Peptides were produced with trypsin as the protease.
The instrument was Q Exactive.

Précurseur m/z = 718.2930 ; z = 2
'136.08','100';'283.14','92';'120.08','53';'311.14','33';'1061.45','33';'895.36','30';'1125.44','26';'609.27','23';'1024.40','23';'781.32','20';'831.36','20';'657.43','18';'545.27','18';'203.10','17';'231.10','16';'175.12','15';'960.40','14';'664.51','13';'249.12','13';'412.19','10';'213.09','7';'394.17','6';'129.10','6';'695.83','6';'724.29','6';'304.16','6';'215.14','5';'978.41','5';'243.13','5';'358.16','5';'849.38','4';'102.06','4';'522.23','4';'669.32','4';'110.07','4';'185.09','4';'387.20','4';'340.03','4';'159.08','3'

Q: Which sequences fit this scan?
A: {"YFTENGDSAM[+15.9949]ER": "99%"}

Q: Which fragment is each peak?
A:
- 136.08: imm(Y)
- 283.14: a2
- 120.08: imm(F)
- 311.14: b2
- 1061.45: y10-CH4SO
- 895.36: y8
- 1125.44: y10
- 609.27: y5
- 1024.40: y9
- 781.32: y7
- 545.27: y5-CH4SO
- 203.10: internal-TE-CO
- 231.10: internal-TE
- 175.12: y1
- 960.40: y9-CH4SO
- 249.12: internal-FT
- 412.19: b3
- 213.09: internal-TE-H2O
- 394.17: b3-H2O
- 724.29: y6
- 304.16: y2
- 102.06: imm(E)
- 522.23: y4
- 387.20: y3-CH4SO
- 159.08: internal-SA